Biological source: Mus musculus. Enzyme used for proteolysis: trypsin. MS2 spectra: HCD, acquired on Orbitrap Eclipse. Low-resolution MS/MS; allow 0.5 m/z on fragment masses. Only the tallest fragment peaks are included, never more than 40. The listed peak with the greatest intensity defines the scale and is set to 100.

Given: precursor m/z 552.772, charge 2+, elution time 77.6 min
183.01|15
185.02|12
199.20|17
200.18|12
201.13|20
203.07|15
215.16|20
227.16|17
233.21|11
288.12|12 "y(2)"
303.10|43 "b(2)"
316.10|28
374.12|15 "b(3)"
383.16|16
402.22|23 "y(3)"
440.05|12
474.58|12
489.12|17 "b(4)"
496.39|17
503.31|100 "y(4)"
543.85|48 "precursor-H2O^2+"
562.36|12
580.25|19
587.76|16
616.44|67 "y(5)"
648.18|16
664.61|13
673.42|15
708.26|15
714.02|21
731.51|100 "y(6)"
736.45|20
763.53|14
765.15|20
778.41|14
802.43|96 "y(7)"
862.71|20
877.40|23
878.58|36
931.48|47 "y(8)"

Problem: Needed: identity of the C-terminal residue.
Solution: R = arginine.

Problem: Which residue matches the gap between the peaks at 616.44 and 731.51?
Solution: Measured gap 115.07 versus residue mass 115.03: a match to aspartate (D).

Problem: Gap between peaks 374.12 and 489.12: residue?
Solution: The interval measures 115.00 and matches aspartate (D), residue mass 115.03.

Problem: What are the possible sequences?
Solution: [Acetyl]-MEADITNLR, probability 99%

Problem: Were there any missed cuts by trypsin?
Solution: No missed cleavages.

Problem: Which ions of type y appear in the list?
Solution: y2, y3, y4, y5, y6, y7 and y8.